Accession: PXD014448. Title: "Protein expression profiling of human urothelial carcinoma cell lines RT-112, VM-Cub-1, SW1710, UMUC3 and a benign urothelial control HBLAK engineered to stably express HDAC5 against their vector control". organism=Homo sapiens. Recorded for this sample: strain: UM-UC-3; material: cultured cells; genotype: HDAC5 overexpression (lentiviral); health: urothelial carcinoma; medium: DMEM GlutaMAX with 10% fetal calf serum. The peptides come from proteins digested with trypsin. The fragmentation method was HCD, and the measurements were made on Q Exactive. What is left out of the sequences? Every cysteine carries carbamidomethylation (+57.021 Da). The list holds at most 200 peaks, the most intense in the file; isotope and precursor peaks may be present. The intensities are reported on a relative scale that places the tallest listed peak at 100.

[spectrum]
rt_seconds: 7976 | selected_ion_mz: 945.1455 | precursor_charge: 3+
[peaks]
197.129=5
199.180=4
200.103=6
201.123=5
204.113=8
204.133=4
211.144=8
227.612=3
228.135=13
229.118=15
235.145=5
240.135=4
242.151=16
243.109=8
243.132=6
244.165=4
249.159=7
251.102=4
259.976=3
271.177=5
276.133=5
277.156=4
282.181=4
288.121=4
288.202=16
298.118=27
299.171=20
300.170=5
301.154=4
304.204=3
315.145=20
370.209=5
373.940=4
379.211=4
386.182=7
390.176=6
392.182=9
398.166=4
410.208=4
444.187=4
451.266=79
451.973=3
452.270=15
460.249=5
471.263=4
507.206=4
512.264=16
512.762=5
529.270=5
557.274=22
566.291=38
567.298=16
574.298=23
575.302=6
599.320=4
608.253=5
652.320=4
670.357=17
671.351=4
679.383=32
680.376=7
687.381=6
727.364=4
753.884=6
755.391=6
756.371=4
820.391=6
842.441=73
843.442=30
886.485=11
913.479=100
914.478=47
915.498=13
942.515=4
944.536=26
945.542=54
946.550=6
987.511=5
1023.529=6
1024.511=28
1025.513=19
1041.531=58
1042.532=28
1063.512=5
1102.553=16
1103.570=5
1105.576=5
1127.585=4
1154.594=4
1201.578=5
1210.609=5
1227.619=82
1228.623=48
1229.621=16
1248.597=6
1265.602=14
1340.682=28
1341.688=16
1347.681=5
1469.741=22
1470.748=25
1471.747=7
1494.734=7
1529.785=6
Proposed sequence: ALNAGFIQATDYVEIWQAYLDYLR
Estimated confidence: 0.99
Mods: none
Elemental formula: C133H193N31O38
Theoretical neutral mass: 2832.4123 Da
Mass error: +0.8 ppm
Intensity explained: 78%
Bonds covered: 18 of 23
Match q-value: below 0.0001
Protein match: Spliceosome associated factor 3, U4/U6 recycling protein (SART3, Q15020)
Protein positions: 406-429
Order not shown by the fragments: A1-N3, G5-F6, Q8-A9, L23-R24
Annotated peaks:
* 200.103 = internal-QA
* 201.123 = internal-VE-CO
* 228.135 = internal-LN
* 229.118 = internal-VE
* 242.151 = internal-IQ
* 243.109 = internal-NAG
* 243.132 = internal-EI
* 249.159 = internal-YL-CO
* 271.177 = a3
* 276.133 = internal-AGF
* 277.156 = internal-YL
* 288.121 = internal-ATD
* 288.202 = y2
* 299.171 = b3
* 300.170 = internal-IW
* 315.145 = internal-WQ
* 370.209 = b4
* 386.182 = internal-WQA
* 390.176 = internal-NAGF
* 392.182 = internal-YVE
* 410.208 = b5-NH3
* 451.266 = y3
* 452.270 = y3 isotope
* 507.206 = internal-DYVE
* 512.264 = y8-H2O++
* 512.762 = y8-H2O++ isotope
* 557.274 = b6-NH3
* 566.291 = y4
* 567.298 = y4 isotope
* 574.298 = b6
* 575.302 = b6 isotope
* 670.357 = b7-NH3
* 679.383 = y5
* 687.381 = b7
* 842.441 = y6
* 843.442 = y6 isotope
* 886.485 = b9
* 913.479 = y7
* 914.478 = y7 isotope
* 987.511 = b10
* 1023.529 = y8-H2O
* 1024.511 = y8-NH3
* 1025.513 = y8-NH3 isotope
* 1041.531 = y8
* 1042.532 = y8 isotope
* 1102.553 = b11
* 1227.619 = y9
* 1228.623 = y9 isotope
* 1229.621 = y9 2nd isotope
* 1248.597 = b12-NH3
* 1265.602 = b12
* 1340.682 = y10
* 1341.688 = y10 isotope
* 1469.741 = y11
* 1470.748 = y11 isotope
* 1471.747 = y11 2nd isotope